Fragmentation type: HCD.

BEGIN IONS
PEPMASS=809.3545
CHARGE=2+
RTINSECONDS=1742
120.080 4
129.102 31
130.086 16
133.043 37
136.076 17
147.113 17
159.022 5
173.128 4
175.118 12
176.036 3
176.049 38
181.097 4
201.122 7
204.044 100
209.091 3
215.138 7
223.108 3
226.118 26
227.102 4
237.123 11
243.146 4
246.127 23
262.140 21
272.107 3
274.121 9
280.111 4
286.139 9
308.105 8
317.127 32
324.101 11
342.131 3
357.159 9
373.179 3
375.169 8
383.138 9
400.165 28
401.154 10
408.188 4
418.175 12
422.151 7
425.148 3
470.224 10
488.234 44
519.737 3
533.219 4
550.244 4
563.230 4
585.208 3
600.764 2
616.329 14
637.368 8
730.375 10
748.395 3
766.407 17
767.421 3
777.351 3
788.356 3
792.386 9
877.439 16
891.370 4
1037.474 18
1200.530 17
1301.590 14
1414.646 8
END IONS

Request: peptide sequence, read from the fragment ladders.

The precursor ion at m/z 809.3545 carries charge 2+, so its neutral mass is 1616.694 Da.

The y series is read from the C-terminus and starts from water plus a proton (19.018):
y1 147.113: +128.095 = K
y2 262.140: +115.027 = D
y4 488.234: +226.094 = a gap that fits E + P (order open)
y5 616.329: +128.095 = K
y6 730.375: +114.046 = N
y7 877.439: +147.064 = F
y8 1037.474: +160.035 = C(+57.02)
y9 1200.530: +163.056 = Y
y10 1301.590: +101.060 = T
Intact peptide (MH+) less the final y ion: 316.11 = an open gap

From the N-terminus, the b series, with one proton (1.007) as its origin:
b1 204.044: +203.037 = C(+57.02) with the terminal +43.01
b2 317.127: +113.083 = L/I
b3 418.175: +101.048 = T

These singly charged ions give only part of the sequence: (+43.01)-C(+57.02)LTYC(+57.02)FNK<gap 226.094>DK. Leu and Ile weigh the same, so both are written L.

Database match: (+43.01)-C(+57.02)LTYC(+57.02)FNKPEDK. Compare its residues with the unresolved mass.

Gap 226.094 -> PE (226.095)
Peptide mass: 1616.696 Da (calculated).

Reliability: 0.99
Peaks accounted for: imm F = 120.080; y1-H2O = 129.102; y1-NH3 = 130.086; imm C(cam) = 133.043; imm Y = 136.076; y1 = 147.113; a1 = 176.049; b1 = 204.044; PE-H2O internal = 209.091; LT internal = 215.138; PE internal = 227.102; NK internal = 243.146; y2 = 262.140; C(+57.02)F-CO internal = 280.111; C(+57.02)F internal = 308.105; b2 = 317.127; YC(+57.02) internal = 324.101; PED internal = 342.131; b3-H2O = 400.165; b3 = 418.175; C(+57.02)FN internal = 422.151; TYC(+57.02) internal = 425.148; y4-H2O = 470.224; y4 = 488.234; C(+57.02)FNK internal = 550.244; b4-H2O = 563.230; YC(+57.02)FN internal = 585.208; y9 2+ = 600.764; y5 = 616.329; y6 = 730.375; y7 = 877.439; y8 = 1037.474; y9 = 1200.530; y10 = 1301.590